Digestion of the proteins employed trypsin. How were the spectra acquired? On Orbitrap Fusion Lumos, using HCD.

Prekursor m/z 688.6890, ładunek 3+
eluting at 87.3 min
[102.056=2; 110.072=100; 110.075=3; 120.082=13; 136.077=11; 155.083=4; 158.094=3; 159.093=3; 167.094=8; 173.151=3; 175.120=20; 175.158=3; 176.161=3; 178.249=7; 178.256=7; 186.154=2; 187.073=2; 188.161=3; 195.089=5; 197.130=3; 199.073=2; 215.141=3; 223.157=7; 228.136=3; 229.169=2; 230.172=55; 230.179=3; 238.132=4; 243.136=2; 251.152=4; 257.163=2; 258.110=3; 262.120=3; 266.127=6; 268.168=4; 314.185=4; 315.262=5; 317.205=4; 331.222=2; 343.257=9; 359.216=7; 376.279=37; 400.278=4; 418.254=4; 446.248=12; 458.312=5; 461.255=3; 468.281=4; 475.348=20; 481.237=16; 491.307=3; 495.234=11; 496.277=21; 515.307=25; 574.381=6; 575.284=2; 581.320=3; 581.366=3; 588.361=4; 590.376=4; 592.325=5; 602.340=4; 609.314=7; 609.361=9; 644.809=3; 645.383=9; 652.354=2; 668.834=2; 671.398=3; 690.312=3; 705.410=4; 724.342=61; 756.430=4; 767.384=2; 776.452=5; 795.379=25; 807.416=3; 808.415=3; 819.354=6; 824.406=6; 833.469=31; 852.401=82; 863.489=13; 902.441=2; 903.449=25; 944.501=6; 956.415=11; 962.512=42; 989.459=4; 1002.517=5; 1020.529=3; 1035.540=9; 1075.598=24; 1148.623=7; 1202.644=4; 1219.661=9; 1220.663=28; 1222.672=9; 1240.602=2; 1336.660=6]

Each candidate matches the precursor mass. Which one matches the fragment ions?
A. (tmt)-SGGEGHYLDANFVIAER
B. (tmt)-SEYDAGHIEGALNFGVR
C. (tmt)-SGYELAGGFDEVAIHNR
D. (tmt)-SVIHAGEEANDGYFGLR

(tmt)-SEYDAGHIEGALNFGVR, option B.

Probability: 0.99
Ions assigned: immonium E (102.056), immonium H (110.072), immonium F (120.082), immonium Y (136.077), y1-NH3 (158.094), internal-GH-CO (167.094), y1 (175.120), internal-DA (187.073), internal-GH (195.089), internal-IE-CO (215.141), internal-HI-CO (223.157), internal-LN (228.136), tag ion (230.172), internal-IE (243.136), internal-HI (251.152), y2-NH3 (257.163), internal-EGA (258.110), internal-NF (262.120), internal-AGH (266.127), y3-NH3 (314.185), b1 (317.205), a2 (418.254), b2 (446.248), y4-NH3 (461.255), b7^2+ (495.234), a3 (581.320), y5 (592.325), b3 (609.314), b10^2+ (644.809), y6 (705.410), b4 (724.342), a5 (767.384), y7 (776.452), b5 (795.379), a6 (824.406), y8 (833.469), b6 (852.401), y9-H2O (944.501), y9 (962.512), b7 (989.459), y10 (1075.598)